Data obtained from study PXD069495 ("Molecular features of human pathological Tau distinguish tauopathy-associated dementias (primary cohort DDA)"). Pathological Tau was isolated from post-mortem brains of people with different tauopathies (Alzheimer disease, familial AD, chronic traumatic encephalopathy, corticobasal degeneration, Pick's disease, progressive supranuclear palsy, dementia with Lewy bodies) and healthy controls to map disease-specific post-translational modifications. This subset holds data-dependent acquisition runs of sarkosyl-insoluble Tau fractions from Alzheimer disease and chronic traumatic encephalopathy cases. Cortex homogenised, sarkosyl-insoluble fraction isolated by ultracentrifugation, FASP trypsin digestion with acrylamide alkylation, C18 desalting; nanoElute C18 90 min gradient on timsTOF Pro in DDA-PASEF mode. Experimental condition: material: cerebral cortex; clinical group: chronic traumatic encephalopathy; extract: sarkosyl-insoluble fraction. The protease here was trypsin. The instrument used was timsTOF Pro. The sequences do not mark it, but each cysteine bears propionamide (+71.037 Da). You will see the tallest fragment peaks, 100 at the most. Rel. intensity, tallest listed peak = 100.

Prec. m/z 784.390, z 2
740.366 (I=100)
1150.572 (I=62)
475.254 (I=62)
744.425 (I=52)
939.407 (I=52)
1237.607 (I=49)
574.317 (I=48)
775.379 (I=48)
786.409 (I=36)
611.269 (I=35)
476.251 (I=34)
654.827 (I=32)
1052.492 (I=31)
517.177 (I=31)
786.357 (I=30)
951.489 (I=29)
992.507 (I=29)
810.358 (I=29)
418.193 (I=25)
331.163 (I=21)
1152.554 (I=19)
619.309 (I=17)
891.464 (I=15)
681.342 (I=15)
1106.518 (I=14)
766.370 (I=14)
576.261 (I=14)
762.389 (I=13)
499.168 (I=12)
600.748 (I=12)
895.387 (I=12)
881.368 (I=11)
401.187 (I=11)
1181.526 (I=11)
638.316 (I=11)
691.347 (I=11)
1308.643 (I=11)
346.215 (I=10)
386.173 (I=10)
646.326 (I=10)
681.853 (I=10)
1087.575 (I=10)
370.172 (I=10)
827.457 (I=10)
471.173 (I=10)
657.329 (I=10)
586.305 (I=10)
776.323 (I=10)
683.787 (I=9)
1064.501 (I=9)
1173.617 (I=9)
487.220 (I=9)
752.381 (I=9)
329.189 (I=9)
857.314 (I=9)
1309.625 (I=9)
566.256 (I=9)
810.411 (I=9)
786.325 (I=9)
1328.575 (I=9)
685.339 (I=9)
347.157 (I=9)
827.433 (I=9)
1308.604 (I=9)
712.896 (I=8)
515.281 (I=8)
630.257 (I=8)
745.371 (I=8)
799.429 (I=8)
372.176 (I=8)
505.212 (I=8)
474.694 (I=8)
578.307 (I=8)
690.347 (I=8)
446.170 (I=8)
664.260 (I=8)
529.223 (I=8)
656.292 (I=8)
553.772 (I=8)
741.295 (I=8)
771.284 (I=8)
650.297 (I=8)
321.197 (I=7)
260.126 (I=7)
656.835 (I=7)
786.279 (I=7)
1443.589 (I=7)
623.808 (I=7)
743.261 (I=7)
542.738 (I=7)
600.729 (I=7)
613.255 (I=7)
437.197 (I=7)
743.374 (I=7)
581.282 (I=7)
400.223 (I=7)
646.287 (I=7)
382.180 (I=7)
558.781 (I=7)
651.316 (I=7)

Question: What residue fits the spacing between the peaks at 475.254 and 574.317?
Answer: A gap of 99.063 fits valine (V), residue mass 99.068.

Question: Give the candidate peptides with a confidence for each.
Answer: STAASGTTM[Oxidation]GLVEQAK (99%)

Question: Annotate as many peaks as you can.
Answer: 260.126 b3, 331.163 b4, 346.215 y3, 347.157 internal SGTT, 418.193 b5, 475.254 y4, 574.317 y5, 576.261 b7, 619.309 y12(2+), 654.827 y13(2+), 681.342 y14-H2O(2+), 690.347 y14(2+), 744.425 y7, 752.381 precursor-CH4SO(2+), 775.379 precursor-H2O(2+), 827.457 y8-CH4SO, 881.368 b10, 891.464 y8, 992.507 y9, 1150.572 y11, 1173.617 y12-CH4SO, 1237.607 y12, 1308.643 y13

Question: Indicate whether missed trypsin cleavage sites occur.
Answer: No missed cleavages.

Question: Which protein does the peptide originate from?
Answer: Calcium/calmodulin-dependent protein kinase type II subunit beta (CAMK2B, Q13554), residues 327 to 342.